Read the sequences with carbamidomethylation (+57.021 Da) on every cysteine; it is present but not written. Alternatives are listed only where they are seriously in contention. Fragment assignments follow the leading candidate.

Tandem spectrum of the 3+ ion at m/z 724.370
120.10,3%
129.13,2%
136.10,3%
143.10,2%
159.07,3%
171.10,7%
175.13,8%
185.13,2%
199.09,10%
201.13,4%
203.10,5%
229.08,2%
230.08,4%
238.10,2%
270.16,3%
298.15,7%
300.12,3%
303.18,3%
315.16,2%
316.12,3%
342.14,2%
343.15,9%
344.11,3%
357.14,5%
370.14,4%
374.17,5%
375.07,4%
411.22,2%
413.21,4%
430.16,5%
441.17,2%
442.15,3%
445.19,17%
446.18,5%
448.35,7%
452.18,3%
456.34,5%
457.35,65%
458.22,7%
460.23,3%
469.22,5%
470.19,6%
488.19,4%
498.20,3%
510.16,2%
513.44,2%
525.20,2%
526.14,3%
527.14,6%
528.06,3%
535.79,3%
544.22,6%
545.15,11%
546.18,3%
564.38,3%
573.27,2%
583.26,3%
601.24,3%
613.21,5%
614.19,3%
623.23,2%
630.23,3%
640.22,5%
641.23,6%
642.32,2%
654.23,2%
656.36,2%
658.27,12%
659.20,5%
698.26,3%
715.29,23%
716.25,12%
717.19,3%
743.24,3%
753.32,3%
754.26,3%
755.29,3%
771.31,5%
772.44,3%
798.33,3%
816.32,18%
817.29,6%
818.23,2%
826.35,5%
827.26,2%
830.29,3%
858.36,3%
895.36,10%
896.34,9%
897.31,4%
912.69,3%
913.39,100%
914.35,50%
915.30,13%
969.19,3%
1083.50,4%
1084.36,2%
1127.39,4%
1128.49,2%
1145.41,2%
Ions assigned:
| m/z | ion |
|---|---|
| 175.13 | y1 |
| 303.18 | y2 |
| 316.12 | b3 |
| 357.14 | y3-NH3 |
| 374.17 | y3 |
| 430.16 | b4 |
| 445.19 | y4 |
| 446.18 | y4 iso1 |
| 457.35 | y9++ |
| 544.22 | y5 |
| 545.15 | b5 |
| 546.18 | b5 iso1 |
| 658.27 | y6 or b6 |
| 715.29 | y7 |
| 716.25 | y7 iso1 |
| 753.32 | b7-H2O |
| 754.26 | b7-NH3 |
| 771.31 | b7 |
| 772.44 | b7 iso1 |
| 798.33 | y8-H2O |
| 816.32 | y8 |
| 817.29 | y8 iso1 |
| 858.36 | b8 |
| 895.36 | y9-H2O |
| 913.39 | y9 |
| 914.35 | y9 iso1 |
| 1083.50 | y11 |
| 1084.36 | y11 iso1 |
| 1145.41 | b11 |
Proposed sequence: DSLNDILSETGLPTGNVAAQR
Probability: 0.90
Other contenders: DSLNDILSETGLPTNGVAAQR (0.05)
The peaks leave doubt about the order of one residue pair.
Modifications: none | Formula: C90H151N27O35 | Monoisotopic mass: 2170.0866 Da | Bonds covered: 15 of 20 | From protein: CIN85 and CD2AP related, isoform J (cindr, A0A0B4KI34) | Residues: 470-490 | Species: Drosophila melanogaster | Observed mass: 2170.088 Da | Stretches of unproven order: D1-L3, E9-T10, G15-N16

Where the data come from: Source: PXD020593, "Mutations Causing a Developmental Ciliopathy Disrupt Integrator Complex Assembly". The study covers Drosophila melanogaster and Homo sapiens. Experimental condition: strain: S2. The digest was prepared with trypsin. The measurements were made on Orbitrap Fusion. Low-resolution MS/MS; allow 0.5 m/z on fragment masses.